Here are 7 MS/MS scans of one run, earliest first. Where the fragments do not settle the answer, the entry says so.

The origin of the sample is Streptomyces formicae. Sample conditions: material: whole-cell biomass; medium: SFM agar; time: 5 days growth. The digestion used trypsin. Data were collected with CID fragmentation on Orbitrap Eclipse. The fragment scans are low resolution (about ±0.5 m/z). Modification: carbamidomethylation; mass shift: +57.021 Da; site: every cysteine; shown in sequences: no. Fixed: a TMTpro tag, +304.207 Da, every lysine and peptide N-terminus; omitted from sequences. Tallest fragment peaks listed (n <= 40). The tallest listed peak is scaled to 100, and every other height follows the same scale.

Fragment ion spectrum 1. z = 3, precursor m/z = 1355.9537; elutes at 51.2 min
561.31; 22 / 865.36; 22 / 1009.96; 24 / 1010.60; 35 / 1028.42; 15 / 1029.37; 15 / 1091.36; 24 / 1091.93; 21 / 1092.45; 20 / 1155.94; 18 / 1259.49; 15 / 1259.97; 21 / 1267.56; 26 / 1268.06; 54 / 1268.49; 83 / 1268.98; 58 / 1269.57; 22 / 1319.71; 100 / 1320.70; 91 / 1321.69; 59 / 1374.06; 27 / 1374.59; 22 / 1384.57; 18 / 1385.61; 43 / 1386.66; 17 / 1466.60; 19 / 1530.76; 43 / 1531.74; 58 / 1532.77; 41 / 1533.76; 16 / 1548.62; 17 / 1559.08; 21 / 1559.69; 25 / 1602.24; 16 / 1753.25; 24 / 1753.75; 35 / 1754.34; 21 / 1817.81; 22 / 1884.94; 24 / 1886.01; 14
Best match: QGAPYQGQGQPNPQQYGGGGGGQYGGGGQYGGGGQYGGGR isolated at M+2
Probability: 55%
Also possible: nothing close
Observed mass: 4064.839 Da (M+2 peak)
Fragment assignments:
561.31; 22 = b3 / 865.36; 22 = y10 / 1009.96; 24 = ? / 1010.60; 35 = y11-H2O / 1028.42; 15 = y11 / 1029.37; 15 = ? / 1091.36; 24 = y25^2 / 1091.93; 21 = ? / 1092.45; 20 = ? / 1155.94; 18 = ? / 1259.49; 15 = ? / 1259.97; 21 = ? / 1267.56; 26 = y28^2 / 1268.06; 54 = ? / 1268.49; 83 = ? / 1268.98; 58 = ? / 1269.57; 22 = ? / 1319.71; 100 = b10 / 1320.70; 91 = b10 isotope / 1321.69; 59 = ? / 1374.06; 27 = ? / 1374.59; 22 = ? / 1384.57; 18 = y16 / 1385.61; 43 = ? / 1386.66; 17 = ? / 1466.60; 19 = ? / 1530.76; 43 = b12 / 1531.74; 58 = ? / 1532.77; 41 = ? / 1533.76; 16 = ? / 1548.62; 17 = ? / 1559.08; 21 = ? / 1559.69; 25 = ? / 1602.24; 16 = ? / 1753.25; 24 = ? / 1753.75; 35 = ? / 1754.34; 21 = ? / 1817.81; 22 = ? / 1884.94; 24 = ? / 1886.01; 14 = ?

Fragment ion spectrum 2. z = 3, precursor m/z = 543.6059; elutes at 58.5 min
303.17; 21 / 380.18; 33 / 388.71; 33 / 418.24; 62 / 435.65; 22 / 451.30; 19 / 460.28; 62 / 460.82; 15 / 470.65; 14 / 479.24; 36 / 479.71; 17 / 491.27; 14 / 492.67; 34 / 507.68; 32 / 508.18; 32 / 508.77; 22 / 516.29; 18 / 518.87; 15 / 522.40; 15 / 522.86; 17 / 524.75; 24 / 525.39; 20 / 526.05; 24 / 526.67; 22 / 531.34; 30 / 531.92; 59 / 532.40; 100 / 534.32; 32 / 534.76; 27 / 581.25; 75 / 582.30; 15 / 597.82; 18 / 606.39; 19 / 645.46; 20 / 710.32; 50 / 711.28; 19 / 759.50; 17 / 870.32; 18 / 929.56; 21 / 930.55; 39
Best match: LLNNCEYDQR
Probability: 99%
Also possible: nothing close
Bonds covered: 7 of 9
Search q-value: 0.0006
Observed mass: 1627.796 Da
Fragment assignments:
303.17; 21 = y2 / 380.18; 33 = ? / 388.71; 33 = ? / 418.24; 62 = y3 / 435.65; 22 = y6^2 / 451.30; 19 = b5-H2O^2 / 460.28; 62 = b5^2 / 460.82; 15 = ? / 470.65; 14 = ? / 479.24; 36 = ? / 479.71; 17 = ? / 491.27; 14 = ? / 492.67; 34 = y7^2 / 507.68; 32 = ? / 508.18; 32 = ? / 508.77; 22 = ? / 516.29; 18 = ? / 518.87; 15 = ? / 522.40; 15 = ? / 522.86; 17 = ? / 524.75; 24 = b6^2 / 525.39; 20 = ? / 526.05; 24 = ? / 526.67; 22 = ? / 531.34; 30 = b2 / 531.92; 59 = ? / 532.40; 100 = ? / 534.32; 32 = ? / 534.76; 27 = ? / 581.25; 75 = y4 / 582.30; 15 = y4 isotope / 597.82; 18 = ? / 606.39; 19 = y9^2 or b7^2 / 645.46; 20 = b3 / 710.32; 50 = y5 / 711.28; 19 = y5 isotope / 759.50; 17 = b4 / 870.32; 18 = y6 / 929.56; 21 = ? / 930.55; 39 = ?

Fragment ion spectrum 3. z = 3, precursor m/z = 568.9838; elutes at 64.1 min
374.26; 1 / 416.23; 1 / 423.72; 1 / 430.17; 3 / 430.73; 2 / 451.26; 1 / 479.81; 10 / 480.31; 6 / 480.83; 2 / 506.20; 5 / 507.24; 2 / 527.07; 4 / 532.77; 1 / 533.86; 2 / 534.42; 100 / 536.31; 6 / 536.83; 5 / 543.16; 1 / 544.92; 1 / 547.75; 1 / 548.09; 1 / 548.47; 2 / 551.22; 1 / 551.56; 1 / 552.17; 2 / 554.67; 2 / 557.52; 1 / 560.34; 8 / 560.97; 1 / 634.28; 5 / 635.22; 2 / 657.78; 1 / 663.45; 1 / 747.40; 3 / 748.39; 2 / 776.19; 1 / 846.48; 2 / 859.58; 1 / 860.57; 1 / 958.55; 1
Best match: ITSGPVVLQNCGR
Probability: 90%
Also possible: nothing close
Bonds covered: 3 of 12
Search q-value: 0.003
Observed mass: 1703.930 Da
Fragment assignments:
374.26; 1 = ? / 416.23; 1 = ? / 423.72; 1 = ? / 430.17; 3 = ? / 430.73; 2 = ? / 451.26; 1 = ? / 479.81; 10 = b7^2 / 480.31; 6 = ? / 480.83; 2 = ? / 506.20; 5 = y4 / 507.24; 2 = y4 isotope / 527.07; 4 = ? / 532.77; 1 = ? / 533.86; 2 = ? / 534.42; 100 = ? / 536.31; 6 = b8^2 / 536.83; 5 = ? / 543.16; 1 = ? / 544.92; 1 = ? / 547.75; 1 = ? / 548.09; 1 = ? / 548.47; 2 = ? / 551.22; 1 = ? / 551.56; 1 = ? / 552.17; 2 = ? / 554.67; 2 = ? / 557.52; 1 = ? / 560.34; 8 = ? / 560.97; 1 = ? / 634.28; 5 = y5 / 635.22; 2 = y5 isotope / 657.78; 1 = ? / 663.45; 1 = ? / 747.40; 3 = y6 / 748.39; 2 = ? / 776.19; 1 = ? / 846.48; 2 = ? / 859.58; 1 = ? / 860.57; 1 = ? / 958.55; 1 = ?

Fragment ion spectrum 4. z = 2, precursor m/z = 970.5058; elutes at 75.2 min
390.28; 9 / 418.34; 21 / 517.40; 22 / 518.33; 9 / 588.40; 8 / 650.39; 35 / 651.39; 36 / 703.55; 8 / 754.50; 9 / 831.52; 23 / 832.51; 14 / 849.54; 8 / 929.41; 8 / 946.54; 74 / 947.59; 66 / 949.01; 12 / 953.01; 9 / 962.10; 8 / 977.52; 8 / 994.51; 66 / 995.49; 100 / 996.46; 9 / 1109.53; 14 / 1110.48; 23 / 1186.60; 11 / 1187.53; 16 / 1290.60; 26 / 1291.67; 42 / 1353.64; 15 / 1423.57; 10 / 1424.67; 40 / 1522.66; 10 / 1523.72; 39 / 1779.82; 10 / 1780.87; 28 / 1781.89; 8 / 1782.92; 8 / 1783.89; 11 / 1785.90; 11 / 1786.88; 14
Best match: LVANEDGTADIFTGGR
Probability: 90%
Also possible: nothing close
Bonds covered: 6 of 15
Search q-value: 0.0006
Observed mass: 1938.997 Da
Fragment assignments:
390.28; 9 = y4 or a1 / 418.34; 21 = b1 / 517.40; 22 = b2 / 518.33; 9 = b2 isotope / 588.40; 8 = b3 / 650.39; 35 = y6 / 651.39; 36 = ? / 703.55; 8 = y14-H2O^2 / 754.50; 9 = ? / 831.52; 23 = b5 / 832.51; 14 = b5 isotope / 849.54; 8 = ? / 929.41; 8 = b6-NH3 / 946.54; 74 = b6 / 947.59; 66 = ? / 949.01; 12 = ? / 953.01; 9 = ? / 962.10; 8 = ? / 977.52; 8 = y10-NH3 / 994.51; 66 = y10 / 995.49; 100 = ? / 996.46; 9 = ? / 1109.53; 14 = y11 / 1110.48; 23 = ? / 1186.60; 11 = ? / 1187.53; 16 = ? / 1290.60; 26 = b10 / 1291.67; 42 = ? / 1353.64; 15 = ? / 1423.57; 10 = y14 / 1424.67; 40 = ? / 1522.66; 10 = y15 / 1523.72; 39 = ? / 1779.82; 10 = ? / 1780.87; 28 = ? / 1781.89; 8 = ? / 1782.92; 8 = ? / 1783.89; 11 = ? / 1785.90; 11 = ? / 1786.88; 14 = ?

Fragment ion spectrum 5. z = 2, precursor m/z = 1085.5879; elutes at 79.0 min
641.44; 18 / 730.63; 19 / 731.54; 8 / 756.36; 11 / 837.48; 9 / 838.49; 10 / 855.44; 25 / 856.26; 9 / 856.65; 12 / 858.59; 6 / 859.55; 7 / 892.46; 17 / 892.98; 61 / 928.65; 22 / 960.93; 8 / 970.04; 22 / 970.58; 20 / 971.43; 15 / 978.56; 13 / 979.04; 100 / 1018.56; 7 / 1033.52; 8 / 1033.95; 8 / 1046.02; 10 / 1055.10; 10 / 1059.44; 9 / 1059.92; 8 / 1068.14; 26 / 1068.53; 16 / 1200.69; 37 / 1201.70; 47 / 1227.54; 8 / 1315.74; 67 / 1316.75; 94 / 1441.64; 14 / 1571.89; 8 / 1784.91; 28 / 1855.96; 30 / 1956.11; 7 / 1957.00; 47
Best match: LQAIGADQVDPGTNVATPV
Probability: 90%
Also possible: nothing close
Bonds covered: 5 of 18
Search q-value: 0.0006
Observed mass: 2169.161 Da
Fragment assignments:
641.44; 18 = ? / 730.63; 19 = b4 / 731.54; 8 = b4 isotope / 756.36; 11 = ? / 837.48; 9 = y9-H2O / 838.49; 10 = y9-NH3 / 855.44; 25 = y9 / 856.26; 9 = y9 isotope / 856.65; 12 = ? / 858.59; 6 = b6 / 859.55; 7 = ? / 892.46; 17 = ? / 892.98; 61 = ? / 928.65; 22 = ? / 960.93; 8 = ? / 970.04; 22 = ? / 970.58; 20 = y10 / 971.43; 15 = y10 isotope / 978.56; 13 = ? / 979.04; 100 = ? / 1018.56; 7 = ? / 1033.52; 8 = ? / 1033.95; 8 = ? / 1046.02; 10 = ? / 1055.10; 10 = ? / 1059.44; 9 = ? / 1059.92; 8 = ? / 1068.14; 26 = ? / 1068.53; 16 = ? / 1200.69; 37 = b9 / 1201.70; 47 = ? / 1227.54; 8 = ? / 1315.74; 67 = b10 / 1316.75; 94 = ? / 1441.64; 14 = ? / 1571.89; 8 = ? / 1784.91; 28 = ? / 1855.96; 30 = ? / 1956.11; 7 = b17 / 1957.00; 47 = ?

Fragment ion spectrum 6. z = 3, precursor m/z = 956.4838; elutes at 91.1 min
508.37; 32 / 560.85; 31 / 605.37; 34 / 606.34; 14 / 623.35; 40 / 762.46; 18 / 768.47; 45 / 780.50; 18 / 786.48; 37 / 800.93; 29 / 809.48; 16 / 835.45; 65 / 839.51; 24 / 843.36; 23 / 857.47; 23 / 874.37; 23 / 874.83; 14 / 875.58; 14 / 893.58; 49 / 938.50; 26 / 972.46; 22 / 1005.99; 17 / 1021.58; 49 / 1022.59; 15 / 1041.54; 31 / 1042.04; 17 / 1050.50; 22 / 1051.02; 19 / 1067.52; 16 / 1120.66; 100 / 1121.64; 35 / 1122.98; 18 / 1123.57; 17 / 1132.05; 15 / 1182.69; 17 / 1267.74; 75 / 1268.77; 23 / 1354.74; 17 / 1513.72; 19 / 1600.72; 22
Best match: SLTSSIQVFSDDTD(-18.01)LDAYDGK
Probability: 45%
Also possible: SLTSSIQVFSDDTDLD(-18.01)AYDGK (confidence 20%); SLTSSIQVFSDDT(-18.01)DLDAYDGK (confidence 10%)
Observed mass: 2866.430 Da
Fragment assignments, taking the likeliest candidate:
508.37; 32 = y2 / 560.85; 31 = b8^2 / 605.37; 34 = y3-H2O / 606.34; 14 = ? / 623.35; 40 = y3 / 762.46; 18 = b5-H2O / 768.47; 45 = y4-H2O / 780.50; 18 = b5 / 786.48; 37 = y4 / 800.93; 29 = y12^2 / 809.48; 16 = ? / 835.45; 65 = ? / 839.51; 24 = y5-H2O / 843.36; 23 = b13^2 / 857.47; 23 = y5 / 874.37; 23 = y13^2 / 874.83; 14 = ? / 875.58; 14 = ? / 893.58; 49 = b6 / 938.50; 26 = ? / 972.46; 22 = y6 / 1005.99; 17 = b16^2 / 1021.58; 49 = b7 / 1022.59; 15 = b7 isotope / 1041.54; 31 = b17^2 / 1042.04; 17 = ? / 1050.50; 22 = ? / 1051.02; 19 = ? / 1067.52; 16 = y7-H2O / 1120.66; 100 = b8 / 1121.64; 35 = b8 isotope / 1122.98; 18 = ? / 1123.57; 17 = ? / 1132.05; 15 = ? / 1182.69; 17 = y8 / 1267.74; 75 = b9 / 1268.77; 23 = b9 isotope / 1354.74; 17 = b10 / 1513.72; 19 = y11 / 1600.72; 22 = y12

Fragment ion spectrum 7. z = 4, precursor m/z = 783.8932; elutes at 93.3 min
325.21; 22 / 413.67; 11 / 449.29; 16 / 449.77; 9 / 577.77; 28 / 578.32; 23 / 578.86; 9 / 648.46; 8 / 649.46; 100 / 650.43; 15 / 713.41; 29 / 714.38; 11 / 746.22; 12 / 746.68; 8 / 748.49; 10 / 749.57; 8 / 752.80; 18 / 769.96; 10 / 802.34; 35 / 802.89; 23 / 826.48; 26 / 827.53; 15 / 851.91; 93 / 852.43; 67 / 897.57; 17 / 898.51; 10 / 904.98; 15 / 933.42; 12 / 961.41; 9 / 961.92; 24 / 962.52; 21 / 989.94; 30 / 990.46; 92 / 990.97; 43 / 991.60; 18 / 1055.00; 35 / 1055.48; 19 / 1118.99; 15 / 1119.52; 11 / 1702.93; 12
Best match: GFGFIAQEGGGPDVFVHYSAINAN(+0.98)GFR
Probability: 35%
Also possible: GFGFIAQEGGGPDVFVHYSAIN(+0.98)ANGFR (confidence 5%)
Observed mass: 3131.544 Da
Fragment assignments, taking the likeliest candidate:
325.21; 22 = ? / 413.67; 11 = ? / 449.29; 16 = b6^2 / 449.77; 9 = ? / 577.77; 28 = ? / 578.32; 23 = ? / 578.86; 9 = ? / 648.46; 8 = ? / 649.46; 100 = ? / 650.43; 15 = ? / 713.41; 29 = b4 / 714.38; 11 = b4 isotope / 746.22; 12 = y21^3 / 746.68; 8 = ? / 748.49; 10 = ? / 749.57; 8 = ? / 752.80; 18 = ? / 769.96; 10 = ? / 802.34; 35 = ? / 802.89; 23 = ? / 826.48; 26 = b5 / 827.53; 15 = b5 isotope / 851.91; 93 = ? / 852.43; 67 = ? / 897.57; 17 = b6 / 898.51; 10 = b6 isotope / 904.98; 15 = ? / 933.42; 12 = ? / 961.41; 9 = ? / 961.92; 24 = y18^2 / 962.52; 21 = ? / 989.94; 30 = ? / 990.46; 92 = y19^2 / 990.97; 43 = ? / 991.60; 18 = ? / 1055.00; 35 = ? / 1055.48; 19 = ? / 1118.99; 15 = y21^2 / 1119.52; 11 = ? / 1702.93; 12 = ?